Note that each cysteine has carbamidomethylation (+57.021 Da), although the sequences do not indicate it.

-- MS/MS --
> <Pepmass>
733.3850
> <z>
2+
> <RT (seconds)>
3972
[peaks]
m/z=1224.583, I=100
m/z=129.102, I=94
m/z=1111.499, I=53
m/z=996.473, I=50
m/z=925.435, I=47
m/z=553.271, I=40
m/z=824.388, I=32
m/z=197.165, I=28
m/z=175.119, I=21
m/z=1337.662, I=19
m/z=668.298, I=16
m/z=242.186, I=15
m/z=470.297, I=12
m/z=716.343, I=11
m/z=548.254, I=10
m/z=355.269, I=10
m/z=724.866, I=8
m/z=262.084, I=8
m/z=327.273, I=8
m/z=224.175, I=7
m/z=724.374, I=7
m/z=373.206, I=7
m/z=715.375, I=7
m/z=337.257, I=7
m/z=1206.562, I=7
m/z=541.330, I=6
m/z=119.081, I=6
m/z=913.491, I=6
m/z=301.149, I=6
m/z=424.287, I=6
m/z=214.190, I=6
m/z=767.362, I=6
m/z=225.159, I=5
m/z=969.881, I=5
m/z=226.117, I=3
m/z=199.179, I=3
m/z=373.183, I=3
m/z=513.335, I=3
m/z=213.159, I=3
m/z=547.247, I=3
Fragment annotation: y1 at 175.119 | y4 at 553.271 | y5 at 668.298 | y6 at 767.362 | y7 at 824.388 | y8 at 925.435 | y9 at 996.473 | y10 at 1111.499 | y11 at 1224.583 | y12 at 1337.662 | b2 at 242.186 | b3 at 355.269 | b4 at 470.297 | b5 at 541.330 | b9 at 913.491 | y3-NH3 at 373.183 | y10-H2O^2 at 547.247 | y11-H2O at 1206.562 | b2-H2O at 224.175 | b2-NH3 at 225.159 | b3-H2O at 337.257 | a2 at 214.190 | a3 at 327.273 | a5 at 513.335 | precursor-H2O^2 at 724.374 | precursor-NH3^2 at 724.866
Best hit: KILDATGVDYNTR - 0.99
PTMs: none | Formula: C63H104N18O22 | Calculated monoisotopic mass: 1464.7573 Da | Precursor error: -1.2 ppm | Matched intensity: 72% | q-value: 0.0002 | Order taken from the database: Y10-T12

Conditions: Sample details: organism: microbial mat metagenome (Epsilon- and Gammaproteobacteria); material: filamentous microbial biofilm; setting: shallow-water marine gas vent, about 3 m depth; extract: total protein, Laemmli buffer and urea, in-gel trypsin digest; method: label-free nanoLC-MS/MS, C18, Q Exactive HF, data-dependent acquisition. The digest was prepared with trypsin.